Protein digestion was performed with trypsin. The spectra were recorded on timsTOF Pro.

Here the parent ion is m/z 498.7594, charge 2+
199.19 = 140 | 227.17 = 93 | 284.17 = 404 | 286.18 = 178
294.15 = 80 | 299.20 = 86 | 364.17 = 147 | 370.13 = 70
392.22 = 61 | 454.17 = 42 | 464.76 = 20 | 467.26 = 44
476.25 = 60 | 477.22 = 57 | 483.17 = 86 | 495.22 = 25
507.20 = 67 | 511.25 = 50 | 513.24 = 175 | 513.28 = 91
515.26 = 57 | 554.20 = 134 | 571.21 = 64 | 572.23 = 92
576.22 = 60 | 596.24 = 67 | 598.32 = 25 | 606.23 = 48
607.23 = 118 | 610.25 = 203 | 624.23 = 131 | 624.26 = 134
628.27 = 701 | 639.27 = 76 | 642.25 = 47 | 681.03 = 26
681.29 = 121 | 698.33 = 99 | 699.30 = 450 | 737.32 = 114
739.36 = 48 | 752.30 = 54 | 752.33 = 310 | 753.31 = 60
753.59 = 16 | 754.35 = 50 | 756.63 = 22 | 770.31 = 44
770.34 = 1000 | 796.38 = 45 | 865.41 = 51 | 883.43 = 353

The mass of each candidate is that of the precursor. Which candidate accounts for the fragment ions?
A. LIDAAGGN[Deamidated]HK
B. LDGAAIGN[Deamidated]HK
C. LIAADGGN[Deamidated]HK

Option C, LIAADGGN[Deamidated]HK. Matched b and y ion counts: 6 for A, 3 for B and 8 for C.

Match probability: 0.98
Assignments: b2 = 227.17 | y2 = 284.17 | y5 = 513.24 | b7 = 598.32 | y6-H2O = 610.25 | y6 = 628.27 | y7-H2O = 681.29 | y7 = 699.30 | y8-H2O = 752.33 | y8-NH3 = 753.31 | y8 = 770.34 | y9-H2O = 865.41 | y9 = 883.43